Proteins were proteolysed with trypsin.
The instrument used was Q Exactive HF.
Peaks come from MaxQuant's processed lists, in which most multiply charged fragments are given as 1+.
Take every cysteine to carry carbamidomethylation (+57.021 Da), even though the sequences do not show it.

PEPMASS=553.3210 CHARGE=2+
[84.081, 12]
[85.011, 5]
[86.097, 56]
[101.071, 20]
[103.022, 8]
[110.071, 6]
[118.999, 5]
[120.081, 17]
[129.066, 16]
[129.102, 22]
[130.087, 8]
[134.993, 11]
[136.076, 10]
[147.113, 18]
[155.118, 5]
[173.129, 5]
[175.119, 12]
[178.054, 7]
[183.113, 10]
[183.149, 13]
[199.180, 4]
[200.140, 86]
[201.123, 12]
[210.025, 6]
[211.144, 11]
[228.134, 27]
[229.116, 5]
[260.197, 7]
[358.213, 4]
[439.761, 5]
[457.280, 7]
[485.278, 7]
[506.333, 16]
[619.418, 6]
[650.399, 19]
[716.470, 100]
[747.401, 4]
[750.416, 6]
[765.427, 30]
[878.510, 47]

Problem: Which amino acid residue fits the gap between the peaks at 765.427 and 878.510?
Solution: Gap of 113.083 observed, consistent with residue mass 113.084 for leucine or isoleucine (L/I).

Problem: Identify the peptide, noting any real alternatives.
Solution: NILDTVFRK (very high, 99%)

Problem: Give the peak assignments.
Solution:
200.140  a2
86.097  imm L/I
878.510  y7
765.427  y6
228.134  b2
129.102  y1-H2O
650.399  y5
147.113  y1
120.081  imm F
201.123  internal-TV
84.081  imm K-NH3
183.113  internal-TV-H2O
130.087  y1-NH3
173.129  internal-TV-CO
439.761  y7 2+
229.116  internal-LD